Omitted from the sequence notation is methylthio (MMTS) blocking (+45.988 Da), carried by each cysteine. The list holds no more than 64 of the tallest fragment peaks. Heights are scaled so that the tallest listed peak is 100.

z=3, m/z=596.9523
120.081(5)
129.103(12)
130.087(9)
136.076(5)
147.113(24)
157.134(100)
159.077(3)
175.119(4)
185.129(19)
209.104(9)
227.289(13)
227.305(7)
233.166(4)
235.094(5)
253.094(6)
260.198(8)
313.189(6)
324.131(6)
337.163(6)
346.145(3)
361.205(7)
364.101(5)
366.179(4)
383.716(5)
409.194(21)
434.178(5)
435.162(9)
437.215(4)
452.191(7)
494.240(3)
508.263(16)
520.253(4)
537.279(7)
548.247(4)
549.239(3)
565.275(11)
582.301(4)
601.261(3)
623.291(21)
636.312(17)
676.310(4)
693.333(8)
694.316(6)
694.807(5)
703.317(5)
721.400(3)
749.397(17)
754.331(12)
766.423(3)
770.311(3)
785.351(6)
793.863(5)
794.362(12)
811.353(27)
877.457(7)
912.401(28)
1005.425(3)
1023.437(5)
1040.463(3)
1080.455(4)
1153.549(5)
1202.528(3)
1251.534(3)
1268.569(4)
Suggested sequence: AIQAHDLQTGMDVCIK
Certainty: high
Other candidates: n/a
Mods: only the fixed ones
Mass error: -1.0 ppm
Intensity explained: 75%
Bond coverage: 14 of 15
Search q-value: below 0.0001
Measured neutral mass: 1787.835 Da
Residues the ladder does not order: A1-I2
Assigned peaks:
- 129.103: y1-H2O
- 130.087: y1-NH3
- 147.113: y1
- 157.134: a2
- 159.077: internal-TG
- 185.129: b2
- 209.104: internal-AH
- 253.094: internal-HD
- 260.198: y2
- 313.189: b3
- 324.131: internal-AHD
- 337.163: internal-QAH
- 346.145: internal-MDV
- 364.101: internal-DVC
- 366.179: internal-HDL
- 409.194: y3
- 437.215: internal-AHDL
- 452.191: internal-QAHD
- 494.240: internal-HDLQ
- 508.263: y4
- 623.291: y5
- 636.312: b6
- 694.316: y12-H2O++
- 694.807: y12-NH3++
- 703.317: y12++
- 721.400: a7
- 749.397: b7
- 754.331: y6
- 793.863: y14-H2O++
- 811.353: y7
- 877.457: b8
- 912.401: y8
- 1023.437: y9-NH3
- 1040.463: y9
- 1153.549: y10
- 1251.534: y11-NH3
- 1268.569: y11

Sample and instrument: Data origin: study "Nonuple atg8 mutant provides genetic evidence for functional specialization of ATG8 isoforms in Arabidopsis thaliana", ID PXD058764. Sample species: Arabidopsis thaliana. The sample: strain: Col-0; material: seedlings, 7-day-old; extract: streptavidin pull-down of biotinylated proteins, on-bead trypsin digest. Peptides were generated by digestion with trypsin. Acquired on Orbitrap Exploris 480 with HCD.